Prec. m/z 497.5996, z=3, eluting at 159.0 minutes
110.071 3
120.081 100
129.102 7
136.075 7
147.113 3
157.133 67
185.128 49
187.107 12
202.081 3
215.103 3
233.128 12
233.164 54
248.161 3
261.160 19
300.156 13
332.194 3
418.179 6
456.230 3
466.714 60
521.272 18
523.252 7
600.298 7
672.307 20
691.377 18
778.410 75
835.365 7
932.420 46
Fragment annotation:
mz,ion
147.113,y1
248.161,y2
521.272,y4
691.377,y6
778.410,y7
185.128,b2
300.156,b3
600.298,b6
129.102,y1-H2O
157.133,a2
187.107,DV-CO internal
202.081,NS internal
215.103,DV internal
Assignment: AIDVNSISGIC(cam)LTK
Confidence: 50%
Other candidates: AIDVNSISGLC(cam)LTK 50%
Neutral mass: 1489.777 Da

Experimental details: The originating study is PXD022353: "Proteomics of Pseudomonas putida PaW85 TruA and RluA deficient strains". Source species: Pseudomonas putida KT2440. Sample details: strain: PaW85 (KT2440 isogenic); material: whole cells; genotype: rluA deletion; medium: M9 glucose + casamino acids; time: mid-log phase. Enzymatic digestion was performed using trypsin. Note that the instrument was LTQ Orbitrap XL.